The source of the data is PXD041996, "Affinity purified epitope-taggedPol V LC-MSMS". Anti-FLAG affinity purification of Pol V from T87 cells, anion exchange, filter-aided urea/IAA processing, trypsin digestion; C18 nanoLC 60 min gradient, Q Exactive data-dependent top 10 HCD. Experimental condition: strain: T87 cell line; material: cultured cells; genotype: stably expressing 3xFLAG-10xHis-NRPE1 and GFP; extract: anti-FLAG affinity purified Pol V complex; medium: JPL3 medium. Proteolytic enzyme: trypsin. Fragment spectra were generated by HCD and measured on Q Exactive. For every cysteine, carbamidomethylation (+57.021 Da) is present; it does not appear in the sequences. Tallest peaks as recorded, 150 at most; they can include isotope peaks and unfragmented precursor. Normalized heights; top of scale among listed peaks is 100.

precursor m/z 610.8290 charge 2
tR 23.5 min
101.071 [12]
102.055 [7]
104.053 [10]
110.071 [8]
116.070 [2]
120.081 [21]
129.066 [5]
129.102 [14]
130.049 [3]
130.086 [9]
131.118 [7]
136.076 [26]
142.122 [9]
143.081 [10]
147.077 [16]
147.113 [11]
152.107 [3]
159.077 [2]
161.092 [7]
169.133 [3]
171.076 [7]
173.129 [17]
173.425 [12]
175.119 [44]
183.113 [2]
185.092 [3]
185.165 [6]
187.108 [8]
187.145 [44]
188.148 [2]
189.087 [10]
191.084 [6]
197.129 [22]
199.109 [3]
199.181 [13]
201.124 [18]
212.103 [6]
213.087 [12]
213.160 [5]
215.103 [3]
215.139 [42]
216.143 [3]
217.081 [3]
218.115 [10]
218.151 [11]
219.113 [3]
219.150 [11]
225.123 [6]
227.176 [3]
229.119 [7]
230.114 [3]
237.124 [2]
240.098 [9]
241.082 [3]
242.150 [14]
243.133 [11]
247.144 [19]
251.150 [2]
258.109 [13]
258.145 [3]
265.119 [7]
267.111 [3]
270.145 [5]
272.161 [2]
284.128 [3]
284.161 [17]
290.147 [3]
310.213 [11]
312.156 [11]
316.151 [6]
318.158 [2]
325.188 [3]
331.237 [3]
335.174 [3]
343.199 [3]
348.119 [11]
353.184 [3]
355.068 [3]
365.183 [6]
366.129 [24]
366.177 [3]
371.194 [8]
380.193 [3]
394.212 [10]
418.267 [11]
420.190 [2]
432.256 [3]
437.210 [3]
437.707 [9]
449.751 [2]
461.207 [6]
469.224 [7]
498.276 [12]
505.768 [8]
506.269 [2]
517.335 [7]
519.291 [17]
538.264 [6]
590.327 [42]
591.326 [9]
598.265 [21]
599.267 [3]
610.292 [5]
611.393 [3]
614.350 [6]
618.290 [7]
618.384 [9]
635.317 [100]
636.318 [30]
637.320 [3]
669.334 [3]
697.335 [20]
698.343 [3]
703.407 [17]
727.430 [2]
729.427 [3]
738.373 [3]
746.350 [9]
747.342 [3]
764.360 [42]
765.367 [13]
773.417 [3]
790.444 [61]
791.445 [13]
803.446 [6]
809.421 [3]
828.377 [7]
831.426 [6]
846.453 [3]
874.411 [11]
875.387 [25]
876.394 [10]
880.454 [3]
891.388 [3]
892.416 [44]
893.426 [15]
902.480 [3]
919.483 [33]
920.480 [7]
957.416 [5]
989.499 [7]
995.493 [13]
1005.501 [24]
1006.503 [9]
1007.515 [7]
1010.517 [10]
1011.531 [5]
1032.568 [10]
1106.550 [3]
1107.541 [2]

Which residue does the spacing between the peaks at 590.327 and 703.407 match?
The gap equals 113.080 and corresponds to leucine or isoleucine (L/I), which has a residue mass of 113.084.

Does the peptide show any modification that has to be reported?
Nope.

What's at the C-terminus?
Residue: arginine (R).

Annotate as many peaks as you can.
y(1) = 175.12, y(4) = 432.26, y(5) = 519.29, y(6) = 590.33, y(7) = 703.41, y(8) = 790.44, y(9) = 919.48, y(10) = 1032.57, b(2) = 189.09, y(7)-H2O 2+ = 343.20, y(8)-NH3 = 773.42, b(2)-H2O = 171.08, b(3)-H2O = 284.16, a(2) = 161.09, SAV internal = 258.15, SLA internal = 272.16, immonium E = 102.06, y(6) M+1 = 591.33, y(8) M+1 = 791.45, y(9) M+1 = 920.48

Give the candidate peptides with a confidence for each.
STLESLASSAVR
Assignment confidence: secure